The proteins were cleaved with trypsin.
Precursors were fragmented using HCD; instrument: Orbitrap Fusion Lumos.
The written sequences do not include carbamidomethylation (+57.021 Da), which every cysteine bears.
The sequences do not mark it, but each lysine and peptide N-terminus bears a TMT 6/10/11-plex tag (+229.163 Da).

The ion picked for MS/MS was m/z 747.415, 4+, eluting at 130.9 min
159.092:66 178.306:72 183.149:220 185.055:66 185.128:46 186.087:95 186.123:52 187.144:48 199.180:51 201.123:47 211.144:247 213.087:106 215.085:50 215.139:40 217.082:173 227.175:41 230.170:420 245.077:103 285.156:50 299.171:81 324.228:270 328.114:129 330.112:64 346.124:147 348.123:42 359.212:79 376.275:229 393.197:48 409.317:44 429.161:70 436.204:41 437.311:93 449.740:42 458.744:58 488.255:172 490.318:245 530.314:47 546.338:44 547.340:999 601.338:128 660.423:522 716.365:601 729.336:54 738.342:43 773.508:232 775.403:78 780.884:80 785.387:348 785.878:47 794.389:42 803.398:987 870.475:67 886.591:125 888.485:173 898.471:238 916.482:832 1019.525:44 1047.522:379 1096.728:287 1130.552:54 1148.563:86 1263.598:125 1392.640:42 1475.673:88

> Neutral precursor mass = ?
2985.631 Da, calculated as (m/z − 1.00728) × 4.

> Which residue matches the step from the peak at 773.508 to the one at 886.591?
gap=113.083; residue=leucine or isoleucine (L/I); residue mass=113.084

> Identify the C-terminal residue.
Lysine (K)

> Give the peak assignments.
376.275 -> y1, 490.318 -> y2, 547.340 -> y3, 660.423 -> y4, 773.508 -> y5, 886.591 -> y6, 1096.728 -> y8, 359.212 -> b1, 488.255 -> b2, 601.338 -> b3, 716.365 -> b4, 803.398 -> b5, 916.482 -> b6, 1047.522 -> b7, 1148.563 -> b8, 1263.598 -> b9, 1392.640 -> b10, 530.314 -> y3-NH3, 785.387 -> b5-H2O, 898.471 -> b6-H2O, 1130.552 -> b8-H2O, 1475.673 -> b11-H2O, 775.403 -> a5, 888.485 -> a6, 1019.525 -> a7, 183.149 -> int PI-CO, 185.128 -> int IA, 186.087 -> int AN, 187.144 -> int TI-CO, 199.180 -> int IL-CO, 201.123 -> int SL, 211.144 -> int PI, 215.139 -> int TI, 217.082 -> int TD, 227.175 -> int IL, 245.077 -> int DE, 285.156 -> int ANV, 299.171 -> int IAN, 324.228 -> int PIL, 328.114 -> int TDE-H2O, 330.112 -> int MTD-H2O, 346.124 -> int TDE, 348.123 -> int MTD, 437.311 -> int PILI, 230.170 -> whole tag

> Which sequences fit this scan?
{"EELDSLMTDETIANVPILILGNK": "very high, 99%"}

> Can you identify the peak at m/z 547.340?
m/z 547.340 is due to y3, that is, the last 3 residues (GNK), charge 1+.

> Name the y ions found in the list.
y1, y2, y3, y4, y5, y6 and y8.

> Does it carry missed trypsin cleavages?
Missed cleavages: none.